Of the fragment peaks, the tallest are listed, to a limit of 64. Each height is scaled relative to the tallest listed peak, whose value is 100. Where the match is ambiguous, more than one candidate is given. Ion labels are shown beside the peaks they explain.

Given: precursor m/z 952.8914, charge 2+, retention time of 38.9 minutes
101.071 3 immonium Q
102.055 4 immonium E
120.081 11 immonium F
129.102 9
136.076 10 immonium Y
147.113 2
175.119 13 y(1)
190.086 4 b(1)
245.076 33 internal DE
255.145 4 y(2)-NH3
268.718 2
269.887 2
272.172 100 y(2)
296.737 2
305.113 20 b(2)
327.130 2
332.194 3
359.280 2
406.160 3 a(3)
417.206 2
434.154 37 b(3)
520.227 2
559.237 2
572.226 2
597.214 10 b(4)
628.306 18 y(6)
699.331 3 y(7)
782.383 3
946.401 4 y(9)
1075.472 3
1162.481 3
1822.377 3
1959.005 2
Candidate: [Acetyl]-FDEYFSQSC[Carbamidomethyl]APGSDPR (confidence 0.99)
Theoretical neutral mass: 1903.7683 Da; Error: -0.0 ppm; Intensity explained: 86%; Species: Homo sapiens; Precursor neutral mass: 1903.768 Da; Order taken from the database: F5-Q7, S8-C9, P11-D14

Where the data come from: This sample is of Homo sapiens origin. Conditions of this sample: run type: fraction series; material: post-mortem brain tissue; clinical group: dementia; fraction: ERLIC fraction 17. enzyme=trypsin. Fragment ions were generated by HCD.